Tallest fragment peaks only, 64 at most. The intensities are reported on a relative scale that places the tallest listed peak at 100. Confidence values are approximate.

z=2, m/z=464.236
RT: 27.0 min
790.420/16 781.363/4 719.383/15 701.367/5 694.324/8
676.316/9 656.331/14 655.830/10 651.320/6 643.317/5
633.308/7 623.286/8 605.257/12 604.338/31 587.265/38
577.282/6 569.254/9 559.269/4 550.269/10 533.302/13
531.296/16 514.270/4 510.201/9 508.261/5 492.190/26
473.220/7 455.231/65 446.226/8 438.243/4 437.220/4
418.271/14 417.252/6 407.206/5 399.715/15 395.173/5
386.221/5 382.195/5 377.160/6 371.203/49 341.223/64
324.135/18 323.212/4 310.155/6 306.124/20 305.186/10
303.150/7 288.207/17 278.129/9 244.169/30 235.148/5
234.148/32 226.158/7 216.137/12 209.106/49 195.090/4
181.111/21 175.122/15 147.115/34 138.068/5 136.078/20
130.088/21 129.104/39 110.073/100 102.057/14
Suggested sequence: EGHADLASK
Match probability: 99%
Modified residues: none; Calculated monoisotopic mass: 926.4458 Da; Backbone bonds with an ion: 8 of 8; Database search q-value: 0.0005; Measured neutral mass: 926.457 Da; Termini: one end was not made by the enzyme
Matched peaks:
147.115 y1
234.148 y2
305.186 y3
418.271 y4
533.302 y5
604.338 y6
371.203 y7++
399.715 y8++
324.135 b3
395.173 b4
510.201 b5
623.286 b6
694.324 b7
781.363 b8
129.104 y1-H2O
130.088 y1-NH3
216.137 y2-H2O
306.124 b3-H2O
377.160 b4-H2O
492.190 b5-H2O
676.316 b7-H2O
102.057 a1
455.231 precursor-H2O++
181.111 internal HA-CO
195.090 internal GH
209.106 internal HA
437.220 internal HADL
110.073 imm. H

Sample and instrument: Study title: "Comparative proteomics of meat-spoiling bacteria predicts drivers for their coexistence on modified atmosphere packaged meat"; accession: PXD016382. Recorded for this sample: material: bacterial cells; medium: meat simulation medium; time: exponential growth phase. The proteins had been digested by trypsin. Instrument: Q Exactive HF-X (fragmentation by HCD).